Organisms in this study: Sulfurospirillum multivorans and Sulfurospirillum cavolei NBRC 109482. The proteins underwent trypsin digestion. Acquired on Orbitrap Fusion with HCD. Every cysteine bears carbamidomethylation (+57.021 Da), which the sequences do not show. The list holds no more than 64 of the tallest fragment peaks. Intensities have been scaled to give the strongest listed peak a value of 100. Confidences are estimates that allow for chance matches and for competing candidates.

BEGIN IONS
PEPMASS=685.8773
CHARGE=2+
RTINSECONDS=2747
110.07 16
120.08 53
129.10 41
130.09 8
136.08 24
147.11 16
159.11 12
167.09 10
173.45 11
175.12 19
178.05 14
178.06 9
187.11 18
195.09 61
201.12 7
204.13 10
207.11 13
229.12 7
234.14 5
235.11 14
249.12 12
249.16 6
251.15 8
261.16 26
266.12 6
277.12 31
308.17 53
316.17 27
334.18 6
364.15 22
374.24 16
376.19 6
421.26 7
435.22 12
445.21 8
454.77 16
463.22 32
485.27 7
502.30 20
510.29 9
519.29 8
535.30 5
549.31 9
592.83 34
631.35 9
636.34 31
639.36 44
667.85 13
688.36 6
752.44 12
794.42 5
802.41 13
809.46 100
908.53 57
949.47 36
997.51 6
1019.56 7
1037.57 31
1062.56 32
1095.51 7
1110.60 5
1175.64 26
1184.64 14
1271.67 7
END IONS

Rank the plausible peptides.
#1 VSFEVGIHQLGGK	99%

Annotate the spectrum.
147.11,y1
204.13,y2
261.16,y3
374.24,y4
502.30,y5
639.36,y6
752.44,y7
809.46,y8
908.53,y9
454.77,y9++
1037.57,y10
519.29,y10++
1184.64,y11
592.83,y11++
1271.67,y12
636.34,y12++
187.11,b2
334.18,b3
463.22,b4
997.51,b9
1110.60,b10
129.10,y1-H2O
130.09,y1-NH3
485.27,y5-NH3
1019.56,y10-H2O
510.29,y10-H2O++
316.17,b3-H2O
445.21,b4-H2O
159.11,a2
435.22,a4
201.12,int. EV-CO
207.11,int. SF-CO
229.12,int. EV
235.11,int. SF
249.12,int. FE-CO
251.15,int. IH
266.12,int. HQ
277.12,int. FE
308.17,int. GIH
364.15,int. SFE
376.19,int. FEV
110.07,imm. H
120.08,imm. F

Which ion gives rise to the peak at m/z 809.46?
The peak at m/z 809.46 is y8: the last 8 residues (GIHQLGGK), charge 1+.

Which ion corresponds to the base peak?
That's y8 at m/z 809.46, in other words the last 8 residues (GIHQLGGK), charge 1+.

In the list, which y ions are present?
y1, y2, y3, y4, y5, y6, y7, y8, y9, y10, y11 and y12.